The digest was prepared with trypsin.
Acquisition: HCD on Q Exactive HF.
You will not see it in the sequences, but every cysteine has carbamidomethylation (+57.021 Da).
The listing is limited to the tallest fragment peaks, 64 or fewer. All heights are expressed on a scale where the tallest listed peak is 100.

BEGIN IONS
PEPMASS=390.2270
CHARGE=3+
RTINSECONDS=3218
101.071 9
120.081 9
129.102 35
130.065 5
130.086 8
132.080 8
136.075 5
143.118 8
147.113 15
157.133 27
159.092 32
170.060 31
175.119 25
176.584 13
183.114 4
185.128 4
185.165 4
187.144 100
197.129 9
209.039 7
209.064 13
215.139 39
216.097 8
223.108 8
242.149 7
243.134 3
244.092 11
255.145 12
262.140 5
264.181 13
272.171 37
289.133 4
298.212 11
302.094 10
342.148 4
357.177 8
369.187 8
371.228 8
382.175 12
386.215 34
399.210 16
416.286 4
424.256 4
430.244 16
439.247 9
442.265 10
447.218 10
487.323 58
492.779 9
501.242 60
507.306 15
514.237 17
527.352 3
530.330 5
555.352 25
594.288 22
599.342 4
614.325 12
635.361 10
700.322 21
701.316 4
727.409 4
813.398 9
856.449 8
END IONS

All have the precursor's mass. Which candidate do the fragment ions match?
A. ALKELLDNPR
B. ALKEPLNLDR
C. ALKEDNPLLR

Candidate A, ALKELLDNPR. Ion types: b and y; matched: 11 for A, 6 for B and 6 for C.

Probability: 99%
Peak labels: 157.133 = a2, 175.119 = y1, 185.128 = b2, 255.145 = y2-NH3, 272.171 = y2, 369.187 = y3-NH3, 371.228 = internal LKE, 386.215 = y3, 424.256 = b4-H2O, 442.265 = b4, 492.779 = y8++, 501.242 = y4, 527.352 = a5, 555.352 = b5, 614.325 = y5, 727.409 = y6, 856.449 = y7
Apparently also in the isolation window: LNELWDSHR/3 at m/z 390.53, with 357.177 = b3, 399.210 = y3, 514.237 = y4, 813.398 = y6